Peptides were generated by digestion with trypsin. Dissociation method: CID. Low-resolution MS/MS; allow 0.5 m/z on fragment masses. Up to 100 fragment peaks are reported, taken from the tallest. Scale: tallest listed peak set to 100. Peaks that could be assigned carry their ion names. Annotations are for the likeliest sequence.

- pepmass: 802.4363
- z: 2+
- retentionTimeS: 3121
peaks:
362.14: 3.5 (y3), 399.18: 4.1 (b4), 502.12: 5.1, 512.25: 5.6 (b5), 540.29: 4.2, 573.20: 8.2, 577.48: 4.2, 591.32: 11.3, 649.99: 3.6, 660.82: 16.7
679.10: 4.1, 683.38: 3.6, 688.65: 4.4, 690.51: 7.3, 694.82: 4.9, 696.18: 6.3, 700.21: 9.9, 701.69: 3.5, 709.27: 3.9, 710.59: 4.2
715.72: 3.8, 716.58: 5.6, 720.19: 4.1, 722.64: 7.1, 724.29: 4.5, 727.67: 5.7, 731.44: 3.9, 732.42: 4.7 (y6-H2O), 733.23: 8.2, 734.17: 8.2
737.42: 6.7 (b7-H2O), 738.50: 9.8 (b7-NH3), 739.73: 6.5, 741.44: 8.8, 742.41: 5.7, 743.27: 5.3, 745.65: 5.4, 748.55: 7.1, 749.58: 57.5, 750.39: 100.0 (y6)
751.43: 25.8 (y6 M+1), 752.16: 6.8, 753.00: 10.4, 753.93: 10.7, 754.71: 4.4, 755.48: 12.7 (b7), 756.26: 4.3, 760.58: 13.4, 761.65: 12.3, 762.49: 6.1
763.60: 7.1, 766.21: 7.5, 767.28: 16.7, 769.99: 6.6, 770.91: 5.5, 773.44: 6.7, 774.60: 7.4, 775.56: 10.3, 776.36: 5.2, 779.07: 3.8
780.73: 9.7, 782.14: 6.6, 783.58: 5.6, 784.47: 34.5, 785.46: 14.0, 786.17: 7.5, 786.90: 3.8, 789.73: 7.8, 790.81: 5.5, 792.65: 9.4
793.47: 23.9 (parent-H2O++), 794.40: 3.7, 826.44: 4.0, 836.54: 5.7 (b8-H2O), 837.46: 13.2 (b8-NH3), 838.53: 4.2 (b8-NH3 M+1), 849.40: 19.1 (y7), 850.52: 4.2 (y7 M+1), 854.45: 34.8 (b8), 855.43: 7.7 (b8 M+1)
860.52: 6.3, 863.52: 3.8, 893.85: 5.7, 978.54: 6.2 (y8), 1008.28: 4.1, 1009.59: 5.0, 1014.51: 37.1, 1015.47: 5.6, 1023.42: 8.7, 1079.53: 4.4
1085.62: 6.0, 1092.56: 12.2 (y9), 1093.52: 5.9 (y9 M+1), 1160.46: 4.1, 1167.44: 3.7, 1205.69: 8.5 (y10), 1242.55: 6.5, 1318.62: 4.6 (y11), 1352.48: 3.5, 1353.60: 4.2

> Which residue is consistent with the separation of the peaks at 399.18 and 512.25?
Observed difference: 113.07. Matching residue: leucine or isoleucine (L/I). Residue mass: 113.08.

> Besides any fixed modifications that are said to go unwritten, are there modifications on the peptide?
No reportable modification.

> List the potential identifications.
1) TAIIINEVPYQTNK (99%)

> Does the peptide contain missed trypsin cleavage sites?
Zero.

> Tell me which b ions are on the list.
b4, b5, b7 and b8.